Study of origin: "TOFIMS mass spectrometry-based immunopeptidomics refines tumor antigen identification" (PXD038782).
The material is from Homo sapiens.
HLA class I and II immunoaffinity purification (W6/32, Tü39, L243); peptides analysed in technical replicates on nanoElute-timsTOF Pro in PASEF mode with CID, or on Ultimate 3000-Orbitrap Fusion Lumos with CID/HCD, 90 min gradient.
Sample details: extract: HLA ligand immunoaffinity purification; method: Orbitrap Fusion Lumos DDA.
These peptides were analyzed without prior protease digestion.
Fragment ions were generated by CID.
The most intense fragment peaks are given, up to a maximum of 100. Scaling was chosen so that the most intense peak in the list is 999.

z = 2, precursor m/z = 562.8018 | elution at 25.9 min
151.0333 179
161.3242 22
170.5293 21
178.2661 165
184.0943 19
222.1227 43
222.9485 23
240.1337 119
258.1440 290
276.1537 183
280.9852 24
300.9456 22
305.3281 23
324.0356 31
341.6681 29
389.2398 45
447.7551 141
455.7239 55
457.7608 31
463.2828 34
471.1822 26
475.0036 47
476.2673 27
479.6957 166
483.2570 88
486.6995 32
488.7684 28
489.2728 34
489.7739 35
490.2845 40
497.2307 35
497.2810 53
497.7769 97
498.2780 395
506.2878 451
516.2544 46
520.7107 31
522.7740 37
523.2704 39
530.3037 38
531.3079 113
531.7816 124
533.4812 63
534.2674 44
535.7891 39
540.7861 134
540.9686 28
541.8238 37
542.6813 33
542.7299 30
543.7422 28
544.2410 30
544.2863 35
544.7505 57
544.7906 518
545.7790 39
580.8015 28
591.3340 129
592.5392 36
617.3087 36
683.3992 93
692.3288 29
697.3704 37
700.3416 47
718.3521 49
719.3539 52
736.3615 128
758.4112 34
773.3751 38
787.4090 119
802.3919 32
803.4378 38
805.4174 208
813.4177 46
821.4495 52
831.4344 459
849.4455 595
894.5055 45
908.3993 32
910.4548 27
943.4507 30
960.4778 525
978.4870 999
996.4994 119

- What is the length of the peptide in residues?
  Peptide length = 9 residues.

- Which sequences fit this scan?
  ETFRTTIEK, very high

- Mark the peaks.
  y2-H2O at 258.14 | y2 at 276.15 | y3 at 389.24 | y7++ at 447.76 | y8-H2O++ at 489.27 | y8-H2O++ 13C at 489.77 | y4 at 490.28 | y8++ at 498.28 | b4-H2O at 516.25 | b4 at 534.27 | y5 at 591.33 | b5-H2O at 617.31 | b6-H2O at 718.35 | b6 at 736.36 | a7 at 821.45 | b7-H2O at 831.43 | b7 at 849.45 | y7 at 894.51 | b8-H2O at 960.48 | b8 at 978.49

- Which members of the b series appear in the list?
  b4, b6, b7 and b8.

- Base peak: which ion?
  The ion b8 accounts for m/z 978.4870: the first 8 residues (ETFRTTIE), charge 1+.